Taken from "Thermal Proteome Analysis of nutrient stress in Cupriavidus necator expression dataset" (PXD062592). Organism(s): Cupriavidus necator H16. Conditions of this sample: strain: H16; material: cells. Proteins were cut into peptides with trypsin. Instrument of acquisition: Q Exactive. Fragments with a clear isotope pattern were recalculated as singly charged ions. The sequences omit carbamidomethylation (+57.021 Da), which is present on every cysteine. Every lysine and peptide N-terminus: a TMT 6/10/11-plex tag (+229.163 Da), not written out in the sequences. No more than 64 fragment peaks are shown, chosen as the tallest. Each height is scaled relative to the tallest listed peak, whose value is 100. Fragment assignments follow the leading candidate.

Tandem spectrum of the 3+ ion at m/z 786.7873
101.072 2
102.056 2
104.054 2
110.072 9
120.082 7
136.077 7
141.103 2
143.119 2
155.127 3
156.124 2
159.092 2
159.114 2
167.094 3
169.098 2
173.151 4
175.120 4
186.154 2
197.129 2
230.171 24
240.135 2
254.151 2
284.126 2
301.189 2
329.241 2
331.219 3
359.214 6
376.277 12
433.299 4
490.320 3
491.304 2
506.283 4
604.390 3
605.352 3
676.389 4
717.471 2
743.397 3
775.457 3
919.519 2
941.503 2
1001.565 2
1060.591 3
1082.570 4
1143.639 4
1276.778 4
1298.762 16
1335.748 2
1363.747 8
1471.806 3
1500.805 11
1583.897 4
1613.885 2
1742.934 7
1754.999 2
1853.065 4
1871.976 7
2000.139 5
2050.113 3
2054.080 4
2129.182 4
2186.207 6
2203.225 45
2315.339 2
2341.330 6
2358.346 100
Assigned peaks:
376.277 y1 +K
433.299 y2 +G
919.519 y6
1276.778 y7 +K
1583.897 y10 +LGD[+21.9819]
1853.065 y13 +VAV
2000.139 y14 +F
359.214 b1 +E
506.283 b2 +F
605.352 b3 +V
676.389 b4 +A
775.457 b5 +V
1082.570 b8 +LGD[+21.9819]
331.219 a1
2358.346 precursor
101.072 Q immonium
102.056 E immonium
120.082 F immonium
230.171 tag ion
Match: EFVAVLGDKPNQFGK with a sodium ion in place of a proton (+21.982 Da); the site is not settled [probable, 90%]
From protein: Malate synthase (aceB, Q0K9K7)
Residues: 376-390